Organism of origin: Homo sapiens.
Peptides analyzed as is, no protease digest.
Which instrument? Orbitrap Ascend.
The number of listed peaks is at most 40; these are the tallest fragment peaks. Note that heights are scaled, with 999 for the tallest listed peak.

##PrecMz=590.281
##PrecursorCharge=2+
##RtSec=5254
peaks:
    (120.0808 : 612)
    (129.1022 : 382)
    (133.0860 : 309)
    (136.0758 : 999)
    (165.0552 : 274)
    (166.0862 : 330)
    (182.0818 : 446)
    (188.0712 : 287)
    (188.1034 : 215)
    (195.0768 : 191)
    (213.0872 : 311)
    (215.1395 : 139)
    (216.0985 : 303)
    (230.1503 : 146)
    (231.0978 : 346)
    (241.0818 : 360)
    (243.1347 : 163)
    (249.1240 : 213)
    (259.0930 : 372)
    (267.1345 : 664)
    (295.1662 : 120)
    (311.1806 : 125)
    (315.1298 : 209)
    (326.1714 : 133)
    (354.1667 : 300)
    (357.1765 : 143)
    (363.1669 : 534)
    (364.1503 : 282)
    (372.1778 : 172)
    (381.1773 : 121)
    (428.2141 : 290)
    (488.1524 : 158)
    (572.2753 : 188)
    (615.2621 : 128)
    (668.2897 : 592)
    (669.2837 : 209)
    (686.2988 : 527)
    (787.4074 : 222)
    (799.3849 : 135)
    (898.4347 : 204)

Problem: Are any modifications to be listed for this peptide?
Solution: Negative.

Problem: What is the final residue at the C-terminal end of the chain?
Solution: F, that is, phenylalanine.

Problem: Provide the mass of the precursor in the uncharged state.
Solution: 1178.547 Da, where the mass equals 2 times (m/z − 1.00728).

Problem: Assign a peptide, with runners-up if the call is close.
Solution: EEIENAINTF, 99%

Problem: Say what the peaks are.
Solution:
- immonium F, 120.0808
- y1+, 166.0862
- int NT-CO, 188.1034
- int EI-CO, 215.1395
- int NT, 216.0985
- a2+, 231.0978
- b2-H2O+, 241.0818
- int EI, 243.1347
- y2-H2O+, 249.1240
- b2+, 259.0930
- y2+, 267.1345
- int ENA, 315.1298
- b3-H2O+, 354.1667
- int IEN, 357.1765
- y3-H2O+, 363.1669
- y3-NH3+, 364.1503
- b3+, 372.1778
- y3+, 381.1773
- int IENA, 428.2141
- b5+, 615.2621
- b6-H2O+, 668.2897
- b6+, 686.2988
- b7+, 799.3849